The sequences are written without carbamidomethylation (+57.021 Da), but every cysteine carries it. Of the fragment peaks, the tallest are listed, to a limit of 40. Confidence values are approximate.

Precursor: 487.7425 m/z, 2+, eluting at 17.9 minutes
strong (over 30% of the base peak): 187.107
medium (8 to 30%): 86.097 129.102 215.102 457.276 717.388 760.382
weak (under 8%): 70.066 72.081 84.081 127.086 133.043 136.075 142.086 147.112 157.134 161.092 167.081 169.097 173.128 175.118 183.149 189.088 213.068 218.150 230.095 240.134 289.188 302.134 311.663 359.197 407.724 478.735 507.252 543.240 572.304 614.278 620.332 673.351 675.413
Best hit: DVSTDPAAAK
Conf.: confident
Mods: none
Elemental formula: C40H67N11O17
Calculated monoisotopic mass: 973.4716 Da
Matched intensity: 72%
Cleavages seen: 7 of 9
Precursor neutral mass: 973.470 Da
Order taken from the database: D1-V2, P6-A7
Annotation:
147.112,y1
218.150,y2
289.188,y3
457.276,y5
572.304,y6
673.351,y7
760.382,y8
215.102,b2
302.134,b3
129.102,y1-H2O
187.107,a2
478.735,parent-H2O 2+
161.092,ST-CO internal
169.097,PA internal
189.088,ST internal
240.134,PAA internal
70.066,immonium P
72.081,immonium V
84.081,immonium K-NH3

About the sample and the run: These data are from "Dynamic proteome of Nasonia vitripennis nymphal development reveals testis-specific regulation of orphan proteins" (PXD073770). The sample is from Nasonia vitripennis. Proteins were digested with trypsin. Spectra from Q Exactive HF.